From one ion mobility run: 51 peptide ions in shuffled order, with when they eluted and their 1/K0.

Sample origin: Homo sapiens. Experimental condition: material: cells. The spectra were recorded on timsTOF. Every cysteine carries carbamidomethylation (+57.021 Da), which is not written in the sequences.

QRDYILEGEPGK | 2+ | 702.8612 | 22.0 min | 1.002
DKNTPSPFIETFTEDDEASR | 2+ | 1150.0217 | 53.7 min | 1.254
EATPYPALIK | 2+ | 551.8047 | 41.1 min | 0.895
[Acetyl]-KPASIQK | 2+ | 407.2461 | 13.3 min | 0.769
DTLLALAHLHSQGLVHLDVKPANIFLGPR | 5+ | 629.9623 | 75.3 min | 0.954
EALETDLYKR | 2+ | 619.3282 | 23.5 min | 0.962
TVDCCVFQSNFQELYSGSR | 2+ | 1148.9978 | 62.7 min | 1.238
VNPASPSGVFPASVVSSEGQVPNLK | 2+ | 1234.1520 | 63.2 min | 1.312
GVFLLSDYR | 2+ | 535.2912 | 57.2 min | 0.887
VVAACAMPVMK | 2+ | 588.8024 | 34.6 min | 0.916
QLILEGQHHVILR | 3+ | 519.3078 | 30.8 min | 0.873
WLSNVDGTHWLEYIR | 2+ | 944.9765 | 72.4 min | 1.198
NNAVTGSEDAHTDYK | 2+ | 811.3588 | 8.1 min | 1.104
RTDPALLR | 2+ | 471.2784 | 13.5 min | 0.847
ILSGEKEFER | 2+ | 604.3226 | 17.2 min | 0.955
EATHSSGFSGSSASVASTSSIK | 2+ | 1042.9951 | 19.7 min | 1.214
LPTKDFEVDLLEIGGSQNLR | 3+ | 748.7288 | 71.9 min | 0.925
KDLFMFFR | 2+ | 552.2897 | 63.0 min | 0.901
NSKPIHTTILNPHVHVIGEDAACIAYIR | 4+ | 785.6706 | 46.7 min | 1.046
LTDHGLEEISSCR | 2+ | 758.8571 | 24.3 min | 1.034
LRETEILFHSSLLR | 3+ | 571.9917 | 49.8 min | 0.886
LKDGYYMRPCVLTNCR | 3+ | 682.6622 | 31.1 min | 0.915
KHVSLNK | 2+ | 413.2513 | 2.2 min | 0.765
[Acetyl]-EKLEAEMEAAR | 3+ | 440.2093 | 23.6 min | 0.772
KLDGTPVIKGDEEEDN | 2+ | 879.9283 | 18.9 min | 1.083
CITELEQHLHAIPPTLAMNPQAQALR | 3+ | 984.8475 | 62.1 min | 1.083
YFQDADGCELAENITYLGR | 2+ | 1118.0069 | 66.0 min | 1.239
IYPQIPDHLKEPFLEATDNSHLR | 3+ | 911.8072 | 55.0 min | 1.137
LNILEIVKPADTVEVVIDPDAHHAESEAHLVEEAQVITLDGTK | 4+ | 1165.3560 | 80.9 min | 1.270
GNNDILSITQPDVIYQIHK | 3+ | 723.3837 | 63.2 min | 0.971
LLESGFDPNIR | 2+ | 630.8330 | 45.2 min | 0.940
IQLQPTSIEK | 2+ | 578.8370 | 31.2 min | 0.920
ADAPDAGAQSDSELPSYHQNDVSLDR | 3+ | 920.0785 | 34.3 min | 0.993
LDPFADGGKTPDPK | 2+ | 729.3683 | 27.0 min | 0.998
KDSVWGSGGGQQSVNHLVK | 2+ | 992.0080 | 23.9 min | 1.160
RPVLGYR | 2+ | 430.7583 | 11.7 min | 0.778
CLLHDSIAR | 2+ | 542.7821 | 19.6 min | 0.897
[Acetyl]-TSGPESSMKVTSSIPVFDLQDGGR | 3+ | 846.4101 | 45.0 min | 0.962
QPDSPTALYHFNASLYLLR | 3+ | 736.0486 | 72.7 min | 1.007
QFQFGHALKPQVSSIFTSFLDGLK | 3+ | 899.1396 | 83.3 min | 1.026
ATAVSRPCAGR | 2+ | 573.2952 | 7.0 min | 0.896
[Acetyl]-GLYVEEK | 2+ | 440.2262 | 17.6 min | 0.827
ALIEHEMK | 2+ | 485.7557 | 11.5 min | 0.879
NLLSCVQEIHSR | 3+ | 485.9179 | 39.4 min | 0.805
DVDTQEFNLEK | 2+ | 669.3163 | 36.8 min | 0.969
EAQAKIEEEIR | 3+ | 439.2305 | 15.9 min | 0.758
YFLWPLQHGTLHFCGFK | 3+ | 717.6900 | 72.8 min | 0.950
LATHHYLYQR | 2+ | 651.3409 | 9.9 min | 0.977
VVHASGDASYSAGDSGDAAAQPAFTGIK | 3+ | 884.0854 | 34.3 min | 1.007
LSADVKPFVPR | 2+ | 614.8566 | 34.4 min | 0.954
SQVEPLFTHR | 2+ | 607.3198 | 25.2 min | 0.935